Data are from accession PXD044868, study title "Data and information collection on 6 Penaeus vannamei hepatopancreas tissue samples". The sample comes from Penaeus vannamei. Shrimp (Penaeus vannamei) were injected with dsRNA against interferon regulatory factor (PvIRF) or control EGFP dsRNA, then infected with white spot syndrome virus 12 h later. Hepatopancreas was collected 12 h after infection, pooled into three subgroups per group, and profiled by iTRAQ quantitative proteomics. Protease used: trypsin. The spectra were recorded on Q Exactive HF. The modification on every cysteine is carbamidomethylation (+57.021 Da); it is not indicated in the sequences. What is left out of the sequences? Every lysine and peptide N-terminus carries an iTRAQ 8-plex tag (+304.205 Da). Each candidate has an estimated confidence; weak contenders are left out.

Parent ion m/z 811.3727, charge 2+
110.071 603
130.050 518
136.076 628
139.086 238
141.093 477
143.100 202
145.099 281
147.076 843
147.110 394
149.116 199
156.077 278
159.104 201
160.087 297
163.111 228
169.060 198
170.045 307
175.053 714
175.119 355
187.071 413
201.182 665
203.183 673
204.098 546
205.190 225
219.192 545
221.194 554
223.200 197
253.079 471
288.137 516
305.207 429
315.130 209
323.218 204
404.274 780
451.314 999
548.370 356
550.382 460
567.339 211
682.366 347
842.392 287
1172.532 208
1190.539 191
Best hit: VYDCFNSVEGQ
Confidence: 99%
Modified residues: only the fixed ones
Monoisotopic mass: 1620.7397 Da
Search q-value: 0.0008
Neutral mass: 1620.731 Da
Cleavage: one end was not made by the enzyme
Order not shown by the fragments: F5-S7, V8-E9
What each peak is: y(1)-NH3 at 130.05 | imm Y at 136.08 | y(1) at 147.08 | y(2)-NH3 at 187.07 | y(2) at 204.10 | y(3)-H2O at 315.13 | b(1) at 404.27 | b(2) at 567.34 | b(3) at 682.37 | b(4) at 842.39 | b(7)-H2O at 1172.53 | b(7) at 1190.54